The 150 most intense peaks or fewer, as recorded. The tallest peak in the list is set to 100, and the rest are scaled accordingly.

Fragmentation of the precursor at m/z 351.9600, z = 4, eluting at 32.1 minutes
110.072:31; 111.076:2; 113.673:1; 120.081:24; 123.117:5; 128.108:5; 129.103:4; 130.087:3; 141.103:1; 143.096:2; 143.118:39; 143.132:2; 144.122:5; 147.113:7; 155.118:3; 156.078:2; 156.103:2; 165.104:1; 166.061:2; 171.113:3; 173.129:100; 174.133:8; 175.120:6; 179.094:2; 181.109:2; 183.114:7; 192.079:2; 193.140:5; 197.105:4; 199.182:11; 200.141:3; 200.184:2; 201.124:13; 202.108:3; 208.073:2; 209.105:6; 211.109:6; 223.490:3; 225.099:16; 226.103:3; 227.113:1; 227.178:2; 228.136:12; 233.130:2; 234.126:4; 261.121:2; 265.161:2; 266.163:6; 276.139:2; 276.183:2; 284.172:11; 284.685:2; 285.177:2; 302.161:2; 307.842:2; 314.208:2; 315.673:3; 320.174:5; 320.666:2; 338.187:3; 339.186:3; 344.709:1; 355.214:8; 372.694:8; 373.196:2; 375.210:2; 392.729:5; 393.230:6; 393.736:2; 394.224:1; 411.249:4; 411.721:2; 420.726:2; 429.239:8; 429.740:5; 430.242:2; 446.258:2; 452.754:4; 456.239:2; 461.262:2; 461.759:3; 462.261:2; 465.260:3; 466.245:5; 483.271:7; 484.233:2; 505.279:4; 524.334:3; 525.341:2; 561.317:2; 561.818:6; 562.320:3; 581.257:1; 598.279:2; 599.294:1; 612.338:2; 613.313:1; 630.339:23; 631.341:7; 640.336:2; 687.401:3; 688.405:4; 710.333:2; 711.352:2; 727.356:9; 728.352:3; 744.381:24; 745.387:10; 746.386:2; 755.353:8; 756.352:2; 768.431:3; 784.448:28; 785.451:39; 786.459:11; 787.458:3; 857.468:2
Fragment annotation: imm(H) (110.072), imm(H) M+1 (111.076), a(2) (143.118), a(2) M+1 (144.122), b(2) (171.113), y(1) (175.120), y(7)+++ (307.842), y(6)++ (392.729), y(3)-NH3 (394.224), y(3) (411.249), y(7)++ (461.262), y(4) (524.334), y(4) M+1 (525.341), y(9)++ (561.317), y(5) (687.401), y(6) (784.448)
Leading candidate: IGIISHPYIHVR, 99%
Elemental formula: C66H105N19O15
Monoisotopic mass: 1403.8038 Da
Error: +5.1 ppm
Share of listed intensity explained: 19%
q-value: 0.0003
Protein match: Large ribosomal subunit protein uL22m (MRPL22, P53881)
Organism: Saccharomyces cerevisiae
Neutral mass: 1403.811 Da

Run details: This one is from Saccharomyces cerevisiae. Conditions of this sample: material: mitochondria; genotype: wild type; method: Orbitrap Exploris 480, DDA positive mode. The sample was digested using trypsin. Fragmented using HCD.